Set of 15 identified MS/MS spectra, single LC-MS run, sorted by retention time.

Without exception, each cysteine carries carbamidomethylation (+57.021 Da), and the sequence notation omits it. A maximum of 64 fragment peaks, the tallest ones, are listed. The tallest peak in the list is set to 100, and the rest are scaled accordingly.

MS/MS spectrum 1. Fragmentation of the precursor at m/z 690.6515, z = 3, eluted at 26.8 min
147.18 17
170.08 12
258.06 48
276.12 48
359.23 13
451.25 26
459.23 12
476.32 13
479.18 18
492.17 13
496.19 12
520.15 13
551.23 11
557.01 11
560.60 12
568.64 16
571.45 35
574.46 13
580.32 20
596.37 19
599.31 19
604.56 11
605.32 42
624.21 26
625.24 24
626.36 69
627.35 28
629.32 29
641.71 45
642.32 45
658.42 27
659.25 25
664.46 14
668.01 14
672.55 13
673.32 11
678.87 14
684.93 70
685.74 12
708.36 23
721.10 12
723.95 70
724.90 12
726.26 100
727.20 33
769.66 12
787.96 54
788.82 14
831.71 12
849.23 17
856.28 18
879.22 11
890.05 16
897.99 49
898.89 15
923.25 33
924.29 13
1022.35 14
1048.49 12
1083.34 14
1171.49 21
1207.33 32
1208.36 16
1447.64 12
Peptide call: WATHGAPSDVNAHPHTDEK
How sure: 99%
Calculated monoisotopic mass: 2068.9351 Da | Precursor error: -1.2 ppm | Matched intensity: 54% | Source protein: Glutamine--fructose-6-phosphate aminotransferase [isomerizing] (glmS, D6GSZ2) | Location: 74-92 | Order not fixed by the main ion series: W1-A2, G5-A6, P7-D9, A12-H13, T16-D17
Matched peaks: 147.18: y1, 258.06: b2, 276.12: y2, 359.23: b3, 492.17: y4, 496.19: b4, 568.64: b11^2, 571.45: y16^3, 574.46: y10^2, 605.32: y17^3, 624.21: b6, 629.32: y5, 642.32: b18^3, 684.93: precursor-H2O^3, 708.36: y6-H2O, 723.95: y13^2, 726.26: y6, 727.20: y6 13C, 787.96: y15^2, 856.28: y16^2, 897.99: b17^2, 923.25: b9, 924.29: b9 13C, 1022.35: b10, 1048.49: y9

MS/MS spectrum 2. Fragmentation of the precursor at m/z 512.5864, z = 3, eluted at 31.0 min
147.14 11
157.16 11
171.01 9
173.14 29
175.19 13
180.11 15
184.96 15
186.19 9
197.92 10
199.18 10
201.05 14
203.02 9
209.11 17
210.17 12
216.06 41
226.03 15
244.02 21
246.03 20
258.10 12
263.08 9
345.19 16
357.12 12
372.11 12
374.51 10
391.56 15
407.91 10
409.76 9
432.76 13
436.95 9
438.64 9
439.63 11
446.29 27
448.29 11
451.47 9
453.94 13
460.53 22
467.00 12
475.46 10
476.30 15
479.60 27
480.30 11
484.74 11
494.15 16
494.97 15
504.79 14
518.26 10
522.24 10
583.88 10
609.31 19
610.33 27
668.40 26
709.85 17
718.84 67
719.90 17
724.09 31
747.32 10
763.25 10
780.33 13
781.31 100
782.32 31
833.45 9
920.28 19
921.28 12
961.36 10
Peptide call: VTDDSGKDIEVTEK
How sure: 99%
Calculated monoisotopic mass: 1534.7362 Da | Precursor error: +0.7 ppm | Matched intensity: 22% | Source protein: Copper amine oxidase domain protein (HMPREF0389_00784, D6GQ09) | Location: 665-678 | Order not fixed by the main ion series: G6-K7, I9-E10, V11-E13
Matched peaks: 147.14: y1, 173.14: a2, 201.05: b2, 216.06: b4^2, 258.10: y2-H2O, 409.76: b8^2, 476.30: y4, 518.26: b5, 668.40: y12^2, 718.84: y13^2, 833.45: y7

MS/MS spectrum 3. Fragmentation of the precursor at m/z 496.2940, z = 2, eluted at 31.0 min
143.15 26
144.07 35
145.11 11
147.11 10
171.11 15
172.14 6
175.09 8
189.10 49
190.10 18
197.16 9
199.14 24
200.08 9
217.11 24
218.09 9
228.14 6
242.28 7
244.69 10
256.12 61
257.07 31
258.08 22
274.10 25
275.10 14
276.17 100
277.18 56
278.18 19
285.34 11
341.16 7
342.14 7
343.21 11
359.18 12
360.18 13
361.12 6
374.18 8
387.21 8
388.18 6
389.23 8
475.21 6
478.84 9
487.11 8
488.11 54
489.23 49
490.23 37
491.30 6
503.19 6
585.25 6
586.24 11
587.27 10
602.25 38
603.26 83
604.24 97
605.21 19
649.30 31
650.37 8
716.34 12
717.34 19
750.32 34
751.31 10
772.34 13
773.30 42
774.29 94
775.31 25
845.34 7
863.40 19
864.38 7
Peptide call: KLTPYIEK
How sure: 98%
Calculated monoisotopic mass: 990.5750 Da | Precursor error: -1.5 ppm | Matched intensity: 25% | Source protein: Aminotransferase (HMPREF0389_00952, D6GQH7) | Location: 19-26 | Order not fixed by the main ion series: P4-Y5
Matched peaks: 147.11: y1, 242.28: b2, 276.17: y2, 343.21: b3, 389.23: y3, 487.11: precursor-H2O^2, 585.25: b5-H2O, 586.24: b5-NH3, 603.26: b5, 649.30: y5, 650.37: y5 13C, 716.34: b6, 750.32: y6, 751.31: y6 13C, 863.40: y7, 864.38: y7 13C

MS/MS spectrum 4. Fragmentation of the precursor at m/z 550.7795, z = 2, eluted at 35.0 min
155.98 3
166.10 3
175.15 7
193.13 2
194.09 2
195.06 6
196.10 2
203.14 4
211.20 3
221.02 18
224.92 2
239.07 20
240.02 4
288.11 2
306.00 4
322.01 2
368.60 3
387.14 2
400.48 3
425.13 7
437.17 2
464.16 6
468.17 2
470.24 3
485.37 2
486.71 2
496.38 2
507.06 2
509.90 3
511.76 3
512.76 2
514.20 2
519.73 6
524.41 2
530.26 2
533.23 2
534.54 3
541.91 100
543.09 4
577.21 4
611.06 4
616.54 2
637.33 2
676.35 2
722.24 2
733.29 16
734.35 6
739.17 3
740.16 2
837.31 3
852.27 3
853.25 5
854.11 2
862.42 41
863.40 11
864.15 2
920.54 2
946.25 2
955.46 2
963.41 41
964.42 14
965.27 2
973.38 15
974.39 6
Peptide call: HTEGVLSMAR
How sure: 99%
Calculated monoisotopic mass: 1099.5444 Da | Precursor error: +0.0 ppm | Matched intensity: 67% | Source protein: Peptidyl-prolyl cis-trans isomerase (HMPREF0389_00359, D6GS03) | Location: 87-96 | Order not fixed by the main ion series: S7-A9
Matched peaks: 175.15: y1, 211.20: a2, 221.02: b2-H2O, 239.07: b2, 425.13: b4, 464.16: y4, 541.91: precursor-H2O^2, 577.21: y5, 637.33: b6, 733.29: y7, 734.35: y7 13C, 837.31: b8-H2O, 862.42: y8, 863.40: y8 13C, 963.41: y9, 964.42: y9 13C

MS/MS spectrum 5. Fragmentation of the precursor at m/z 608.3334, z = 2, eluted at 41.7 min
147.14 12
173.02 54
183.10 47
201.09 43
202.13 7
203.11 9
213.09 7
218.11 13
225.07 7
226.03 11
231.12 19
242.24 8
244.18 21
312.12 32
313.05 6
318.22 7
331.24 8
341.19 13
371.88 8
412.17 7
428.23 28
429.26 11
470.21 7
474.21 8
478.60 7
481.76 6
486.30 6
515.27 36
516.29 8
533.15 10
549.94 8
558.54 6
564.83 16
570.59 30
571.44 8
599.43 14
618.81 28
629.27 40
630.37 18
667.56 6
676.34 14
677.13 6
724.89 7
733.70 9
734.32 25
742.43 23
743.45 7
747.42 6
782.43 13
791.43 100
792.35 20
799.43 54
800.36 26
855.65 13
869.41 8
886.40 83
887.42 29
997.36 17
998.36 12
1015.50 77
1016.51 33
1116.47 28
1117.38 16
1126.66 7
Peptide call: VTESGINSPIAK
How sure: 99%
Calculated monoisotopic mass: 1214.6507 Da | Precursor error: +1.3 ppm | Matched intensity: 62% | Source protein: Aspartate--tRNA ligase (aspS, D6GSA9) | Location: 363-374 | Order not fixed by the main ion series: none
Matched peaks: 147.14: y1, 173.02: a2, 183.10: b2-H2O, 201.09: b2, 218.11: y2, 312.12: b3-H2O, 331.24: y3, 371.88: y7^2, 428.23: y4, 429.26: y4 13C, 474.21: b5, 515.27: y5, 516.29: y5 13C, 549.94: y11-H2O^2, 599.43: precursor-H2O^2, 629.27: y6, 630.37: y6 13C, 742.43: y7, 743.45: y7 13C, 782.43: y8-NH3, 799.43: y8, 800.36: y8 13C, 869.41: y9-NH3, 886.40: y9, 887.42: y9 13C, 1015.50: y10, 1016.51: y10 13C, 1116.47: y11, 1117.38: y11 13C

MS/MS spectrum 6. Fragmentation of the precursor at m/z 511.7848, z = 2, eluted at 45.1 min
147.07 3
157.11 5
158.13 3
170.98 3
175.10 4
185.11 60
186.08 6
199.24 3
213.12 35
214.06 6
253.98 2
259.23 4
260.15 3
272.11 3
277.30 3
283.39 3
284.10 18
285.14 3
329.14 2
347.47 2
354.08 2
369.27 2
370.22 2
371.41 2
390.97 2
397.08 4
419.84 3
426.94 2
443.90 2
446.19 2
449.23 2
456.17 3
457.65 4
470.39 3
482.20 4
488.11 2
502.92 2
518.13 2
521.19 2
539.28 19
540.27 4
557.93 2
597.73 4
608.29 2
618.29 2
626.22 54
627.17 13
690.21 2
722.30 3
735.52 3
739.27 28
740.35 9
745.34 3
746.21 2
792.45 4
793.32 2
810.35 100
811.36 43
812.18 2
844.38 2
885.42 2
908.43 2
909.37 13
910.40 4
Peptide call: IVALSGGYSR
How sure: 99%
Calculated monoisotopic mass: 1021.5556 Da | Precursor error: -0.6 ppm | Matched intensity: 77% | Source protein: fructose-bisphosphate aldolase (HMPREF0389_00042, D6GR38) | Location: 234-243 | Order not fixed by the main ion series: G7-S9
Matched peaks: 157.11: y1-H2O, 175.10: y1, 185.11: a2, 213.12: b2, 284.10: b3, 369.27: a4, 482.20: y4, 521.19: y5-H2O, 539.28: y5, 540.27: y5 13C, 608.29: y6-H2O, 626.22: y6, 627.17: y6 13C, 722.30: y7-NH3, 739.27: y7, 740.35: y7 13C, 810.35: y8, 811.36: y8 13C, 909.37: y9, 910.40: y9 13C

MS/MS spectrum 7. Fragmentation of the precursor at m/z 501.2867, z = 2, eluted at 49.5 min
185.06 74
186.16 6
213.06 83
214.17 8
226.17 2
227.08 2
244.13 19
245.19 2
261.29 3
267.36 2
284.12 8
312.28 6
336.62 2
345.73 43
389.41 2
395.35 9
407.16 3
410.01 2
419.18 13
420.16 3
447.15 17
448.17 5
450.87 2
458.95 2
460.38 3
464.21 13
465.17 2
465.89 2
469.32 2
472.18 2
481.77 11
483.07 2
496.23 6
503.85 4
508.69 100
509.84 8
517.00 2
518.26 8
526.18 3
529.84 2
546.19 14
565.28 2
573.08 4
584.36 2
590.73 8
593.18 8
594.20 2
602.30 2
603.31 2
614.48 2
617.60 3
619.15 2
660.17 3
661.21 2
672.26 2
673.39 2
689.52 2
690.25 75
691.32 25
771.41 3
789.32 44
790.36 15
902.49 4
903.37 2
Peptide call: VIVPEGYPK
How sure: 99%
Calculated monoisotopic mass: 1000.5593 Da | Precursor error: -0.5 ppm | Matched intensity: 65% | Source protein: Amidinotransferase (HMPREF0389_01354, D6GTB6) | Location: 214-222 | Order not fixed by the main ion series: P8-K9
Matched peaks: 185.06: a2, 213.06: b2, 226.17: y2-H2O, 244.13: y2, 284.12: a3, 312.28: b3, 345.73: y6^2, 395.35: y7^2, 407.16: y3, 447.15: y4-NH3, 448.17: y4-NH3 13C, 464.21: y4, 465.17: y4 13C, 593.18: y5, 594.20: y5 13C, 672.26: y6-H2O, 690.25: y6, 691.32: y6 13C, 771.41: y7-H2O, 789.32: y7, 790.36: y7 13C, 902.49: y8, 903.37: y8 13C

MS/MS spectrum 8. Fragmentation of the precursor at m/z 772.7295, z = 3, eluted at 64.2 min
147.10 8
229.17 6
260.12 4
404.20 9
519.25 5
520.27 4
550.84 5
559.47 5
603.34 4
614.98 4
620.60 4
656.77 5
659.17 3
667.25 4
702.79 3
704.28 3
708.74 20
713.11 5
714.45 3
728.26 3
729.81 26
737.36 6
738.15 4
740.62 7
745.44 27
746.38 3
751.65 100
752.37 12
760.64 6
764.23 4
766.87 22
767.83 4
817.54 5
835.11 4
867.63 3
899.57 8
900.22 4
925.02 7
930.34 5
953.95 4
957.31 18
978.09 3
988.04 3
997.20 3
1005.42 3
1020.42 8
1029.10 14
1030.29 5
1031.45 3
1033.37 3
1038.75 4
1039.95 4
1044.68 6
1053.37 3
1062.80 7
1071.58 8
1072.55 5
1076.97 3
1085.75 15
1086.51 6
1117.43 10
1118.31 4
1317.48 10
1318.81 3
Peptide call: EPQRM(ox)IEVSIPVRMDDGSLK
How sure: 90%
Calculated monoisotopic mass: 2315.1614 Da | Precursor error: +2.3 ppm | Matched intensity: 35% | Source protein: Glutamate dehydrogenase (gluD, D6GU59) | Location: 34-53 | Order not fixed by the main ion series: P2-E7, S9-I10, V12-D15, G17-S18
Matched peaks: 147.10: y1, 260.12: y2, 404.20: y4, 519.25: y5, 559.47: y10^2, 708.74: y13^2, 729.81: y19^3, 766.87: precursor-H2O^3, 899.57: b15^2, 957.31: b16^2, 1020.42: y9, 1029.10: b18^2, 1085.75: b19^2, 1117.43: y10, 1118.31: y10 13C, 1317.48: y12

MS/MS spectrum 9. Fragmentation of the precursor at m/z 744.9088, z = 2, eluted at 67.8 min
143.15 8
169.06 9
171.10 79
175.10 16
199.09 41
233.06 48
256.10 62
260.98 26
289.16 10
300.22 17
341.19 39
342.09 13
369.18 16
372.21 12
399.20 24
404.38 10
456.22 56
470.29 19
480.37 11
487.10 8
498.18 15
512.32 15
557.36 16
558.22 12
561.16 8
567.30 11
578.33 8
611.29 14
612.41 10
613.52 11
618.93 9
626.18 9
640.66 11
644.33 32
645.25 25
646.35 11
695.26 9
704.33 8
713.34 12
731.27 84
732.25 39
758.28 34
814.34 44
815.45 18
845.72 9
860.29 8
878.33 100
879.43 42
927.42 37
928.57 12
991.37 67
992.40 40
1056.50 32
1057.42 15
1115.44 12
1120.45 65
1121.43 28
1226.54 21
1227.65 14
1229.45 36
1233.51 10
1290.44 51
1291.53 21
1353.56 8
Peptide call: VVGLEIM(ox)SSTPALR
How sure: 99%
Calculated monoisotopic mass: 1487.8018 Da | Precursor error: +0.9 ppm | Matched intensity: 63% | Source protein: Twitching motility protein (HMPREF0389_00425, D6GS69) | Location: 279-292 | Order not fixed by the main ion series: P11-L13
Matched peaks: 171.10: a2, 175.10: y1, 199.09: b2, 256.10: b3, 341.19: a4 or y3-H2O, 369.18: b4, 456.22: y4, 498.18: b5, 557.36: y5, 561.16: y10^2, 611.29: b6, 626.18: y6-H2O, 644.33: y6, 695.26: y13^2, 713.34: y7-H2O, 731.27: y7, 732.25: y7 13C, 758.28: b7, 860.29: y8-H2O, 878.33: y8, 879.43: y8 13C, 991.37: y9, 992.40: y9 13C, 1120.45: y10, 1121.43: y10 13C, 1233.51: y11, 1290.44: y12, 1291.53: y12 13C

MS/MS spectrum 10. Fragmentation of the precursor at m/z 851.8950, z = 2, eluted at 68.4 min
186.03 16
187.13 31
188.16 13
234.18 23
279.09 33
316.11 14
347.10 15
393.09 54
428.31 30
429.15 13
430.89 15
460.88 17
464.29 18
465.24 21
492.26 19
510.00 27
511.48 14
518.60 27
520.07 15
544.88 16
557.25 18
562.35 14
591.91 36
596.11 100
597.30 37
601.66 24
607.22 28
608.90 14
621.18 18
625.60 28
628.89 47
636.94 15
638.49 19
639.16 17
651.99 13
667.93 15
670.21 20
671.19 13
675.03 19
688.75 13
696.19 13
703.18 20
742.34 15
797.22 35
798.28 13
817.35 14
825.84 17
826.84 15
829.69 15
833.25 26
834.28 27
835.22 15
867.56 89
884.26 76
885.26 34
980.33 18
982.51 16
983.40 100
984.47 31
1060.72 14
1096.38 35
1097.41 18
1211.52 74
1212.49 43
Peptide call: YDNVDIVSGDDYISK
How sure: 99%
Calculated monoisotopic mass: 1701.7734 Da | Precursor error: +1.2 ppm | Matched intensity: 40% | Source protein: CobQ/CobB/MinD/ParA nucleotide binding domain protein (HMPREF0389_01216, D6GSX9) | Location: 98-112 | Order not fixed by the main ion series: Y1-D2, G9-D11, S14-K15
Matched peaks: 234.18: y2, 279.09: b2, 347.10: y3, 393.09: b3, 464.29: a4, 510.00: y4, 607.22: b5, 703.18: b6-NH3, 797.22: y7, 798.28: y7 13C, 884.26: y8, 885.26: y8 13C, 983.40: y9, 984.47: y9 13C, 1096.38: y10, 1097.41: y10 13C, 1211.52: y11, 1212.49: y11 13C

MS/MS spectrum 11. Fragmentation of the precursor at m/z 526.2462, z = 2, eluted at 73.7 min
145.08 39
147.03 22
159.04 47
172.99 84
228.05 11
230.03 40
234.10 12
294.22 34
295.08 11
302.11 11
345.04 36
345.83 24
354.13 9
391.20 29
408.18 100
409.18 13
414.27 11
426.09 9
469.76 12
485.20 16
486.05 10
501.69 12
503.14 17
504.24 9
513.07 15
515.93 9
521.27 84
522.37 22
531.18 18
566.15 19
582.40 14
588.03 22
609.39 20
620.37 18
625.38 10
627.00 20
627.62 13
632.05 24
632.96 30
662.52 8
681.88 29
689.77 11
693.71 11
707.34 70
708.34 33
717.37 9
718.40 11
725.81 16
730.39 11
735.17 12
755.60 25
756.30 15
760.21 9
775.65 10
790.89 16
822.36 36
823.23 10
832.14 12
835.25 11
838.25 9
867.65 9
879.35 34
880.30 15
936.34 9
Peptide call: DGGDWINFK
How sure: 99%
Calculated monoisotopic mass: 1050.4771 Da | Precursor error: +0.7 ppm | Matched intensity: 57% | Source protein: DUF4241 domain-containing protein (HMPREF0389_01162, D6GSS5) | Location: 186-194 | Order not fixed by the main ion series: none
Matched peaks: 145.08: a2, 147.03: y1, 159.04: imm W, 172.99: b2, 230.03: b3, 294.22: y2, 345.04: b4, 354.13: y5^2, 391.20: y3-NH3, 408.18: y3, 409.18: y3 13C, 513.07: b5-H2O, 521.27: y4, 522.37: y4 13C, 531.18: b5, 707.34: y5, 708.34: y5 13C, 822.36: y6, 823.23: y6 13C, 879.35: y7, 880.30: y7 13C, 936.34: y8

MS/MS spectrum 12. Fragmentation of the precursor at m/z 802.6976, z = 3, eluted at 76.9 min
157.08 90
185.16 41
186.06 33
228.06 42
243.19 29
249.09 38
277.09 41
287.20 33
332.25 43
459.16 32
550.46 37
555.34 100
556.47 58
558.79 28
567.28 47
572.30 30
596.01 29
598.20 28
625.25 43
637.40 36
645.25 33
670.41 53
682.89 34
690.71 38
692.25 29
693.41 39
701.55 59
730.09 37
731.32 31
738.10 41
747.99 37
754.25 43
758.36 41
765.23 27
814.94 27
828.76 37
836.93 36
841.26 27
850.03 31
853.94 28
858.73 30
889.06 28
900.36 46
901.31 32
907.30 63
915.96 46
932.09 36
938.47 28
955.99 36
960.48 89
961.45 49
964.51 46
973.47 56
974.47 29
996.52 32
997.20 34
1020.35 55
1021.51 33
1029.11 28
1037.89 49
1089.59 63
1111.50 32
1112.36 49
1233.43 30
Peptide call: ALFEDGTTDCYILNTGHFM(ox)GK
How sure: 90%
Calculated monoisotopic mass: 2405.0668 Da | Precursor error: +1.7 ppm | Matched intensity: 25% | Source protein: phosphoenolpyruvate carboxykinase (ATP) (HMPREF0389_01410, D6GTH2) | Location: 438-458 | Order not fixed by the main ion series: A1-L2, G6-T7, T8-Y11, N14-T15, G16-K21
Matched peaks: 157.08: a2, 185.16: b2, 332.25: b3, 567.28: y10^2, 637.40: b11^2, 692.25: y6, 836.93: y14^2, 907.30: y8, 915.96: y16^2, 973.47: y17^2, 1020.35: y9, 1021.51: y9 13C, 1037.89: y18^2, 1111.50: y19^2

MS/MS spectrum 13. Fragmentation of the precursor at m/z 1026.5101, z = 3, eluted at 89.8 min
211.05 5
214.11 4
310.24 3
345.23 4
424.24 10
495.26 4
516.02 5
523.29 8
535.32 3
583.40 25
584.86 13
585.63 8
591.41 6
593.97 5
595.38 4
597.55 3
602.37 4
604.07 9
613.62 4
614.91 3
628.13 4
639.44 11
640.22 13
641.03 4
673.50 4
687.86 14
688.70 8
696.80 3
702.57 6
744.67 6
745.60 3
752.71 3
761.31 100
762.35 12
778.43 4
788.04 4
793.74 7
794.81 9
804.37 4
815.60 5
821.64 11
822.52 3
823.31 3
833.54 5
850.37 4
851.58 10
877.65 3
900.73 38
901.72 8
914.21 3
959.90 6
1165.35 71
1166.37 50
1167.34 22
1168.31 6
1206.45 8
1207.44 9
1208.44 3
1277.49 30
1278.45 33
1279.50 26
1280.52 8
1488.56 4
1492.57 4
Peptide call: AIDETERVYEAPLVNVIPFACNACPTK
How sure: 90%
Calculated monoisotopic mass: 3076.4998 Da | Precursor error: +2.8 ppm | Matched intensity: 47% | Source protein: 4Fe-4S binding domain protein (HMPREF0389_01130, D6GSP3) | Location: 86-112 | Order not fixed by the main ion series: A1-V8, Y9-E10, L13-V14, N15-V16, P18-C24, P25-K27
Matched peaks: 345.23: y3, 583.40: y10^2, 604.07: b10^2, 639.44: b11^2, 640.22: y11^2, 687.86: b12^2, 793.74: b14^2, 900.73: y16^2 or b16^2, 914.21: b8, 1165.35: y10, 1166.37: y10 13C, 1206.45: b10, 1277.49: b11, 1278.45: y11, 1279.50: y11 13C

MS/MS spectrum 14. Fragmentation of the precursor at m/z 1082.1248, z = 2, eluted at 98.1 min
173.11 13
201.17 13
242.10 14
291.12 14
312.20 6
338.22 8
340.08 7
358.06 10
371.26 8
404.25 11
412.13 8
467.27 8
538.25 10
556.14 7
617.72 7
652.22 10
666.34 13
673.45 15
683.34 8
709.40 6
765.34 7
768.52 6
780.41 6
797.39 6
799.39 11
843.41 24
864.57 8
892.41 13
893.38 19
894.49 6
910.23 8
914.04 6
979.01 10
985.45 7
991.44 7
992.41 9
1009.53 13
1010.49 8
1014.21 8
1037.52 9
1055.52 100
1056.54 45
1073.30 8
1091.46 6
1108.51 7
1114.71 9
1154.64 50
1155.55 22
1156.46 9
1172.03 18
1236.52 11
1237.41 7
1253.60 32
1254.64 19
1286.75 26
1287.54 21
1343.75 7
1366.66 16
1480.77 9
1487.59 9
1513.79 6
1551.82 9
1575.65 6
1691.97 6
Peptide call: QIIEQANLVVPDGIGLVIGSK
How sure: 99%
Calculated monoisotopic mass: 2162.2311 Da | Precursor error: +1.8 ppm | Matched intensity: 64% | Source protein: N-acetylglucosaminyldiphosphoundecaprenol N-acetyl-beta-D-mannosaminyltransferase (HMPREF0389_01073, D6GQU8) | Location: 51-71 | Order not fixed by the main ion series: Q1-I2, I3-Q5, P11-D12, G13-I14, G15-V17, G19-K21
Matched peaks: 242.10: b2, 291.12: y3, 338.22: b3-NH3, 404.25: y4, 467.27: b4-NH3, 666.34: b6-NH3, 673.45: y7, 683.34: b6, 768.52: y8-H2O, 780.41: b7-NH3, 797.39: b7, 843.41: y9, 892.41: b8-H2O, 893.38: b8-NH3, 894.49: b8-NH3 13C, 991.44: b9-H2O, 992.41: b9-NH3, 1009.53: b9, 1010.49: b9 13C, 1037.52: y11-H2O, 1055.52: y11, 1056.54: y11 13C, 1073.30: precursor-H2O^2, 1091.46: b10-NH3, 1108.51: b10, 1154.64: y12, 1155.55: y12 13C, 1253.60: y13, 1254.64: y13 13C, 1366.66: y14, 1480.77: y15, 1551.82: y16

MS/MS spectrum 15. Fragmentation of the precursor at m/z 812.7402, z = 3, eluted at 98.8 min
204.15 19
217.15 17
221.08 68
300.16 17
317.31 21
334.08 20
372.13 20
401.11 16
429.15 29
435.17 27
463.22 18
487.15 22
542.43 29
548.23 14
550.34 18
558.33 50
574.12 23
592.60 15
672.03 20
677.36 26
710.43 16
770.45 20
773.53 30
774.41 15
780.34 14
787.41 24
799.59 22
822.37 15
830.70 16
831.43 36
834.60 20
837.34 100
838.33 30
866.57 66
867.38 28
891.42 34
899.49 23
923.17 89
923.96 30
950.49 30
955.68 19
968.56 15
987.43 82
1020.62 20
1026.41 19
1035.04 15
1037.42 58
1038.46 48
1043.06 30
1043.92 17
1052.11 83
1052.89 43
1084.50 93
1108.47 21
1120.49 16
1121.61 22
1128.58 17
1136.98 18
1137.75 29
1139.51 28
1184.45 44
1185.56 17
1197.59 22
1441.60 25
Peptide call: YGLEELASFELFSIGTEQM(ox)KK
How sure: 99%
Calculated monoisotopic mass: 2435.1930 Da | Precursor error: +2.4 ppm | Matched intensity: 49% | Source protein: Copper amine oxidase domain protein (HMPREF0389_01546, D6GTV7) | Location: 522-542 | Order not fixed by the main ion series: Y1-G2, A7-S8, F9-E10, T16-E17, Q18-K21
Matched peaks: 221.08: b2, 334.08: b3, 435.17: a4, 463.22: b4, 550.34: y4, 574.12: b5-H2O, 677.36: a6, 780.34: y6, 787.41: y13^2, 837.34: y7, 838.33: y7 13C, 866.57: y15^2, 923.17: y16^2, 950.49: y8, 987.43: y17^2, 1037.42: y9, 1038.46: y9 13C, 1043.06: y18-H2O^2, 1052.11: y18^2, 1108.47: y19^2, 1139.51: b10, 1184.45: y10, 1185.56: y10 13C

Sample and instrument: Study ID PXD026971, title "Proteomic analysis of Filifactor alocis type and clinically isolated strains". Sampled organism(s): Filifactor alocis. Peptides were generated by digestion with trypsin. The fragmentation method was HCD, and the measurements were made on Orbitrap Fusion. Fragment tolerance: 0.5 m/z.